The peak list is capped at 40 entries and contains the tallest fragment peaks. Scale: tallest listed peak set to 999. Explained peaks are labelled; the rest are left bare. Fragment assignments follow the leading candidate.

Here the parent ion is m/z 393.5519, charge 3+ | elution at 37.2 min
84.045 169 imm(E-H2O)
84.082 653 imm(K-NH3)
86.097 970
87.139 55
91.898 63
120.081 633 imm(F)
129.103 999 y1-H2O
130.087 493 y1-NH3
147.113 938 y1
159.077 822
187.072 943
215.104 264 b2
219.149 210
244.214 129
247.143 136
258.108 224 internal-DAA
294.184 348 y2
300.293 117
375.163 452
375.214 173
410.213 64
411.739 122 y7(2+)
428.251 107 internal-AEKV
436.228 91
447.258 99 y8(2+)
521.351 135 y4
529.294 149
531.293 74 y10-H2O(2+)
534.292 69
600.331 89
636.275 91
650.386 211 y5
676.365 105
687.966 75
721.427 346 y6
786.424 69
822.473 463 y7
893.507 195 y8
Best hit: VDAATAEKVFK
Probability correct: 99%
Elemental formula: C53H87N13O17
Matched intensity: 57%
Bonds covered: 8 of 10
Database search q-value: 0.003
Taxon: Streptococcus sp.
Observed mass: 1177.634 Da
Peptide ends: one end was not made by the enzyme

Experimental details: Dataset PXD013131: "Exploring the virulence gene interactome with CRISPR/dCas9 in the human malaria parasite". The sample was obtained from Plasmodium falciparum 3D7. Formaldehyde cross-linked ring-stage parasites, nuclear chromatin sonicated, anti-HA immunoprecipitation of dCas9-3HA, on-bead trypsin/LysC digestion, C18 StageTip desalting; nanoLC-MS/MS data-dependent label-free on Q Exactive HF-X. Experimental condition: strain: 3D7. Enzyme: trypsin. Instrument: Q Exactive HF-X (fragmentation by HCD).